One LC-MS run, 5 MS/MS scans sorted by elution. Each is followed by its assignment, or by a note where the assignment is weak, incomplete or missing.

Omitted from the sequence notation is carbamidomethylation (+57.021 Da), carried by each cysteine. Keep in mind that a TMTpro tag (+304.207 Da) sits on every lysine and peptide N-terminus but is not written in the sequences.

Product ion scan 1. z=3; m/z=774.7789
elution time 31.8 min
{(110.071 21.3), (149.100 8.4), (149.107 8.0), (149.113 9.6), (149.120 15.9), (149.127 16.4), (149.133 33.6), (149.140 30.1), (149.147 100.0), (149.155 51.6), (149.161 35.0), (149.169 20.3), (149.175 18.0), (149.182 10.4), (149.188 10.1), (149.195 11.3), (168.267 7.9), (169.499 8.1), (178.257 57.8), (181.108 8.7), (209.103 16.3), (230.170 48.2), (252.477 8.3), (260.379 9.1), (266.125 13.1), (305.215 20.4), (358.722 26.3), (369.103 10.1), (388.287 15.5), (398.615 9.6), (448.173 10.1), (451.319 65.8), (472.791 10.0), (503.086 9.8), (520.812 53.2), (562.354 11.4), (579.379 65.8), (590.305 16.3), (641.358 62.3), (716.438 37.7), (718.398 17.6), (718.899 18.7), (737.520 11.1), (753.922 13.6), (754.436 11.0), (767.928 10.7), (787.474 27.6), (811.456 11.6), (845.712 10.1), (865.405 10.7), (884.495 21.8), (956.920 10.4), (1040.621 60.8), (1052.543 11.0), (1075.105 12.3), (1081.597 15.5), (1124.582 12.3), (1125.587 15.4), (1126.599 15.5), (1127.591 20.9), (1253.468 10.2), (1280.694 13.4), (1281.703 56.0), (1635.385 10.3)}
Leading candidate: KWEGGDPGVAHQK isolated at M+1
Match confidence: 0.99
Close rivals: -
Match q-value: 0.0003 | Protein: Heat shock 70 kDa protein 12B (Hspa12b, Q9CZJ2) | Taxon: Mus musculus | Residues the ladder does not order: W2-D6, P7-G8
Assignments:
{(110.071 21.3) Imm-H, (149.100 8.4) n/a, (149.107 8.0) n/a, (149.113 9.6) n/a, (149.120 15.9) n/a, (149.127 16.4) n/a, (149.133 33.6) n/a, (149.140 30.1) n/a, (149.147 100.0) n/a, (149.155 51.6) n/a, (149.161 35.0) n/a, (149.169 20.3) n/a, (149.175 18.0) n/a, (149.182 10.4) n/a, (149.188 10.1) n/a, (149.195 11.3) n/a, (168.267 7.9) n/a, (169.499 8.1) n/a, (178.257 57.8) n/a, (181.108 8.7) n/a, (209.103 16.3) n/a, (230.170 48.2) n/a, (252.477 8.3) n/a, (260.379 9.1) n/a, (266.125 13.1) n/a, (305.215 20.4) intact tag, (358.722 26.3) y3^2, (369.103 10.1) n/a, (388.287 15.5) n/a, (398.615 9.6) n/a, (448.173 10.1) n/a, (451.319 65.8) y1, (472.791 10.0) n/a, (503.086 9.8) n/a, (520.812 53.2) y7^2, (562.354 11.4) y2-NH3, (579.379 65.8) y2, (590.305 16.3) int PGVAHQ, (641.358 62.3) b6^2, (716.438 37.7) y3, (718.398 17.6) b8^2, (718.899 18.7) b8^2 isotope, (737.520 11.1) b1, (753.922 13.6) n/a, (754.436 11.0) n/a, (767.928 10.7) b9^2, (787.474 27.6) y4, (811.456 11.6) n/a, (845.712 10.1) n/a, (865.405 10.7) n/a, (884.495 21.8) n/a, (956.920 10.4) n/a, (1040.621 60.8) y7, (1052.543 11.0) n/a, (1075.105 12.3) n/a, (1081.597 15.5) n/a, (1124.582 12.3) n/a, (1125.587 15.4) n/a, (1126.599 15.5) n/a, (1127.591 20.9) n/a, (1253.468 10.2) n/a, (1280.694 13.4) n/a, (1281.703 56.0) b6, (1635.385 10.3) n/a}

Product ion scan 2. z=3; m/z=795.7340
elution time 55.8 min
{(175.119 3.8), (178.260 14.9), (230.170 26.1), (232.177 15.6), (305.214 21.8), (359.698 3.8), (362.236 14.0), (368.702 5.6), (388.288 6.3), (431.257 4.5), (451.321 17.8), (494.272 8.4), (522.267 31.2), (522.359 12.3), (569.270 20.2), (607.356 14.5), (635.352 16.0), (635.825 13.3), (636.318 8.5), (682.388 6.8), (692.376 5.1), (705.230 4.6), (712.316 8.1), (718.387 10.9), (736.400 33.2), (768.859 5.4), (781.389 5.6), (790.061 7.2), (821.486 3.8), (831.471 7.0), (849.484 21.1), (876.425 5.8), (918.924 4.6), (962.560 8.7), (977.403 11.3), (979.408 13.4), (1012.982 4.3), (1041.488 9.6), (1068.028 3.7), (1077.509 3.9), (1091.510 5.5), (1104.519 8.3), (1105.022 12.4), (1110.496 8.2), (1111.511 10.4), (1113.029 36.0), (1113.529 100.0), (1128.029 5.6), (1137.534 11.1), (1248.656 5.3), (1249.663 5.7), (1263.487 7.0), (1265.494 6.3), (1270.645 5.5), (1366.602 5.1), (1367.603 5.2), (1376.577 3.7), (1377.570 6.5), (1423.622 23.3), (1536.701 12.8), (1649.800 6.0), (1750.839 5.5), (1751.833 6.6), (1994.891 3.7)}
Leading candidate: no peptide assigned

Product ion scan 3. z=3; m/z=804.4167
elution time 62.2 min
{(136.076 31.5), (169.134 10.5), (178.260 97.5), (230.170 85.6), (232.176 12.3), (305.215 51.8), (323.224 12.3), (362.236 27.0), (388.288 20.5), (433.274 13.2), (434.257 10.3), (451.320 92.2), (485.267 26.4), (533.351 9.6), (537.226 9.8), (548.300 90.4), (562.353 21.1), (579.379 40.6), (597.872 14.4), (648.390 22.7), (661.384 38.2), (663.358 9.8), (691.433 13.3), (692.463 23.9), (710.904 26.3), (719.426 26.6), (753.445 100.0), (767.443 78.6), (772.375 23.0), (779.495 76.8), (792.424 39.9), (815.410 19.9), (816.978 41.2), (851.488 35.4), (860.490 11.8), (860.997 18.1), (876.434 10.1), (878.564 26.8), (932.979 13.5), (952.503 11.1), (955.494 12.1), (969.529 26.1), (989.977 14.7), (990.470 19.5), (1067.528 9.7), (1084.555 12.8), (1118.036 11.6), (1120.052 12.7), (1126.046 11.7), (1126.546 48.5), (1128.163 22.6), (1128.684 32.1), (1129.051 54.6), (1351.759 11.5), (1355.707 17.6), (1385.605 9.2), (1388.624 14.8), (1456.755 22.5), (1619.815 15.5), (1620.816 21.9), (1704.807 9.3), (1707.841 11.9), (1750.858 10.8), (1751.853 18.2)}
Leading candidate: GADIMYTGTLDCW(+15.99)RK
Match confidence: 0.75
Close rivals: -
Assignments:
{(136.076 31.5) Imm-Y, (169.134 10.5) n/a, (178.260 97.5) n/a, (230.170 85.6) n/a, (232.176 12.3) n/a, (305.215 51.8) intact tag, (323.224 12.3) n/a, (362.236 27.0) b1, (388.288 20.5) n/a, (433.274 13.2) b2, (434.257 10.3) n/a, (451.320 92.2) y1, (485.267 26.4) y4^2, (533.351 9.6) n/a, (537.226 9.8) n/a, (548.300 90.4) b3, (562.353 21.1) n/a, (579.379 40.6) n/a, (597.872 14.4) n/a, (648.390 22.7) n/a, (661.384 38.2) b4, (663.358 9.8) n/a, (691.433 13.3) n/a, (692.463 23.9) n/a, (710.904 26.3) n/a, (719.426 26.6) n/a, (753.445 100.0) n/a, (767.443 78.6) n/a, (772.375 23.0) n/a, (779.495 76.8) n/a, (792.424 39.9) b5, (815.410 19.9) n/a, (816.978 41.2) n/a, (851.488 35.4) n/a, (860.490 11.8) n/a, (860.997 18.1) n/a, (876.434 10.1) n/a, (878.564 26.8) n/a, (932.979 13.5) n/a, (952.503 11.1) y4-NH3, (955.494 12.1) b6, (969.529 26.1) y4, (989.977 14.7) n/a, (990.470 19.5) n/a, (1067.528 9.7) y5-NH3, (1084.555 12.8) y5, (1118.036 11.6) n/a, (1120.052 12.7) n/a, (1126.046 11.7) n/a, (1126.546 48.5) n/a, (1128.163 22.6) n/a, (1128.684 32.1) n/a, (1129.051 54.6) n/a, (1351.759 11.5) n/a, (1355.707 17.6) y8, (1385.605 9.2) n/a, (1388.624 14.8) n/a, (1456.755 22.5) y9, (1619.815 15.5) y10, (1620.816 21.9) y10 isotope, (1704.807 9.3) n/a, (1707.841 11.9) n/a, (1750.858 10.8) y11, (1751.853 18.2) y11 isotope}

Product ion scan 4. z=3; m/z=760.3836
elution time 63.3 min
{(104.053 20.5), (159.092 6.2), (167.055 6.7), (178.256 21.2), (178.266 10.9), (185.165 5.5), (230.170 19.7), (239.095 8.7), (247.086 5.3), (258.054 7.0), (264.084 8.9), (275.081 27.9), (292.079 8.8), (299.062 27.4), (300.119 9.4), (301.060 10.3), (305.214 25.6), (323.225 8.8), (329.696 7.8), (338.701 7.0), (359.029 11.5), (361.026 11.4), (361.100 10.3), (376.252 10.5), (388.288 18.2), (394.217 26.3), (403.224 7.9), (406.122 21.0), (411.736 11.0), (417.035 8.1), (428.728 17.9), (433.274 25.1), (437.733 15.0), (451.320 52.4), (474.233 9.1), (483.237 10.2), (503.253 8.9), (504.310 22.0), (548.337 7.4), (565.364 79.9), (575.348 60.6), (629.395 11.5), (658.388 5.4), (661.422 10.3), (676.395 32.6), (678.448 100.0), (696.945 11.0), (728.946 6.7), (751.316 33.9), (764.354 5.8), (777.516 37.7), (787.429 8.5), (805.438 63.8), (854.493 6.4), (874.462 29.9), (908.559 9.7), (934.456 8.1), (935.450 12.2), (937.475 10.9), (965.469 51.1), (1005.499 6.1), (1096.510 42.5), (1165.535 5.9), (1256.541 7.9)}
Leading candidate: QAATECMCNMVLNK isolated at M+1
Match confidence: 0.99
Close rivals: -
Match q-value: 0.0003 | Protein: Protein unc-45 homolog B (Unc45b, Q8CGY6) | Taxon: Mus musculus | Residues the ladder does not order: none
Assignments:
{(104.053 20.5) Imm-M, (159.092 6.2) n/a, (167.055 6.7) n/a, (178.256 21.2) n/a, (178.266 10.9) n/a, (185.165 5.5) n/a, (230.170 19.7) n/a, (239.095 8.7) n/a, (247.086 5.3) int CN-CO, (258.054 7.0) n/a, (264.084 8.9) int CM-CO, (275.081 27.9) int CN, (292.079 8.8) int CM, (299.062 27.4) n/a, (300.119 9.4) n/a, (301.060 10.3) n/a, (305.214 25.6) intact tag, (323.225 8.8) n/a, (329.696 7.8) n/a, (338.701 7.0) n/a, (359.029 11.5) n/a, (361.026 11.4) n/a, (361.100 10.3) n/a, (376.252 10.5) n/a, (388.288 18.2) n/a, (394.217 26.3) n/a, (403.224 7.9) n/a, (406.122 21.0) int MCN, (411.736 11.0) n/a, (417.035 8.1) n/a, (428.728 17.9) n/a, (433.274 25.1) b1, (437.733 15.0) n/a, (451.320 52.4) y1, (474.233 9.1) n/a, (483.237 10.2) n/a, (503.253 8.9) n/a, (504.310 22.0) b2, (548.337 7.4) y2-NH3, (565.364 79.9) y2, (575.348 60.6) b3, (629.395 11.5) n/a, (658.388 5.4) b4-H2O, (661.422 10.3) y3-NH3, (676.395 32.6) b4, (678.448 100.0) y3, (696.945 11.0) n/a, (728.946 6.7) n/a, (751.316 33.9) n/a, (764.354 5.8) n/a, (777.516 37.7) y4, (787.429 8.5) b5-H2O, (805.438 63.8) b5, (854.493 6.4) n/a, (874.462 29.9) n/a, (908.559 9.7) y5, (934.456 8.1) n/a, (935.450 12.2) n/a, (937.475 10.9) a6, (965.469 51.1) b6, (1005.499 6.1) n/a, (1096.510 42.5) b7, (1165.535 5.9) n/a, (1256.541 7.9) b8}

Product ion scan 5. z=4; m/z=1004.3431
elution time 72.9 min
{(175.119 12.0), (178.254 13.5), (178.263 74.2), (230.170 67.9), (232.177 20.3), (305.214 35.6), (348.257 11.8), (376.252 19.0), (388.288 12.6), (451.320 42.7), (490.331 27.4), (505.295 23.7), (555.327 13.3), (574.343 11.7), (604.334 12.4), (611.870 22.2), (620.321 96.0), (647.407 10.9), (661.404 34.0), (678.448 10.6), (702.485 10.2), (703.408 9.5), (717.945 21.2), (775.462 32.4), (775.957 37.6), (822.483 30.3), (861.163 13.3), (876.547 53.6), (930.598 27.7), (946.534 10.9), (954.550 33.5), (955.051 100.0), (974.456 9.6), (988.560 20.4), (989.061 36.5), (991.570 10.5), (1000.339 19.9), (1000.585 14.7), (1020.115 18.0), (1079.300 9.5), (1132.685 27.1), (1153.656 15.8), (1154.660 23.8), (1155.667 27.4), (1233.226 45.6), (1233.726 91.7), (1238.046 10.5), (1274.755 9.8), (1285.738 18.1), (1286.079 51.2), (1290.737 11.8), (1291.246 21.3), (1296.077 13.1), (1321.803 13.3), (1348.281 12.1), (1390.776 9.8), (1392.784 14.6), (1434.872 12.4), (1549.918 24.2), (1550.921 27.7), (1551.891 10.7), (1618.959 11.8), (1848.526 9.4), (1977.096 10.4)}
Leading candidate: AEN(+0.98)GKLVINGKPITIFQERDPTNIK isolated at M+1
Match confidence: 0.90
Close rivals: -
Residues the ladder does not order: G4-K5, G10-K11, P12-E18, P21-T22, N23-I24
Assignments:
{(175.119 12.0) n/a, (178.254 13.5) n/a, (178.263 74.2) n/a, (230.170 67.9) n/a, (232.177 20.3) n/a, (305.214 35.6) intact tag, (348.257 11.8) a1, (376.252 19.0) b1, (388.288 12.6) n/a, (451.320 42.7) y1, (490.331 27.4) n/a, (505.295 23.7) b2, (555.327 13.3) b5^2, (574.343 11.7) y7^2, (604.334 12.4) n/a, (611.870 22.2) b6^2, (620.321 96.0) b3, (647.407 10.9) n/a, (661.404 34.0) b7^2, (678.448 10.6) y3, (702.485 10.2) int GKLV, (703.408 9.5) n/a, (717.945 21.2) b8^2, (775.462 32.4) n/a, (775.957 37.6) n/a, (822.483 30.3) y16^3, (861.163 13.3) n/a, (876.547 53.6) y5, (930.598 27.7) n/a, (946.534 10.9) n/a, (954.550 33.5) n/a, (955.051 100.0) n/a, (974.456 9.6) n/a, (988.560 20.4) y14^2, (989.061 36.5) y14^2 isotope, (991.570 10.5) y6, (1000.339 19.9) n/a, (1000.585 14.7) n/a, (1020.115 18.0) n/a, (1079.300 9.5) n/a, (1132.685 27.1) n/a, (1153.656 15.8) n/a, (1154.660 23.8) n/a, (1155.667 27.4) n/a, (1233.226 45.6) y16^2, (1233.726 91.7) y16^2 isotope, (1238.046 10.5) n/a, (1274.755 9.8) n/a, (1285.738 18.1) n/a, (1286.079 51.2) n/a, (1290.737 11.8) n/a, (1291.246 21.3) n/a, (1296.077 13.1) n/a, (1321.803 13.3) b7, (1348.281 12.1) n/a, (1390.776 9.8) n/a, (1392.784 14.6) n/a, (1434.872 12.4) b8, (1549.918 24.2) n/a, (1550.921 27.7) n/a, (1551.891 10.7) n/a, (1618.959 11.8) n/a, (1848.526 9.4) n/a, (1977.096 10.4) n/a}

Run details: Derived from Mus musculus. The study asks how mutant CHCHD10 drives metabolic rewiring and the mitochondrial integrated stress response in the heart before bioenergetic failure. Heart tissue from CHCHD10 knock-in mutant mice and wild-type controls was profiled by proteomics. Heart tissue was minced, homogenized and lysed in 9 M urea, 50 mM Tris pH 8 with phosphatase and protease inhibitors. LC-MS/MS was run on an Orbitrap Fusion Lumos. Experimental condition: material: heart. enzyme=trypsin. Which instrument and fragmentation? Orbitrap Fusion Lumos and HCD.